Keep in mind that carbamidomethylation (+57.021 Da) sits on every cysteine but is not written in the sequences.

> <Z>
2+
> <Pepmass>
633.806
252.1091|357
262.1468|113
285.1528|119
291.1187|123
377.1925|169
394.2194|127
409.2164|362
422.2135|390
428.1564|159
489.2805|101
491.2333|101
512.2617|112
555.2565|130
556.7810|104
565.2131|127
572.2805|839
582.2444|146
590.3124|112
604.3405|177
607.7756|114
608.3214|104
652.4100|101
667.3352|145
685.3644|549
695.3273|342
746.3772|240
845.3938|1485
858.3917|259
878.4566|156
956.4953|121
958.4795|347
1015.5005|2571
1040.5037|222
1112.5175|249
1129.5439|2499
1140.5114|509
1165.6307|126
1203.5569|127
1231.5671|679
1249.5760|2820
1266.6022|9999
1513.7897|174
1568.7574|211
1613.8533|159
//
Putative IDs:
1) HNGICIYFSR	0.99
Modified residues: only the fixed ones | Calculated mass: 1265.5975 Da | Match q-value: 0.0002 | Protein: Nuclear pore complex protein Nup155 (Nup155, Q99P88) | Organism: Mus musculus | Residues whose order the peaks leave open: S9-R10
Annotation: 262.1468 y2 +SR, 409.2164 y3 +F, 572.2805 y4 +Y, 685.3644 y5 +I, 845.3938 y6 +C, 958.4795 y7 +I, 1015.5005 y8 +G, 1129.5439 y9 +N, 252.1091 b2 +HN, 422.2135 b4 +GI, 582.2444 b5 +C, 695.3273 b6 +I, 858.3917 b7 +Y, 555.2565 y4-NH3, 1112.5175 y9-NH3, 291.1187 b3-H2O, 565.2131 b5-NH3, 394.2194 a4, 667.3352 a6, 1266.6022 precursor, 285.1528 internal NGI

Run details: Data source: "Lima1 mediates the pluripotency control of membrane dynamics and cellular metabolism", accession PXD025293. In terms of species, the sample is from Mus musculus. Sample conditions: treatment: proximity-dependent biotinylation of Lima1 interactors; extract: anti-biotin antibody enrichment of biotinylated peptides. Protease used: trypsin. Instrument | timsTOF Pro. These are deconvoluted peaks, so an ion of higher charge, the precursor included, can appear at its 1+ m/z.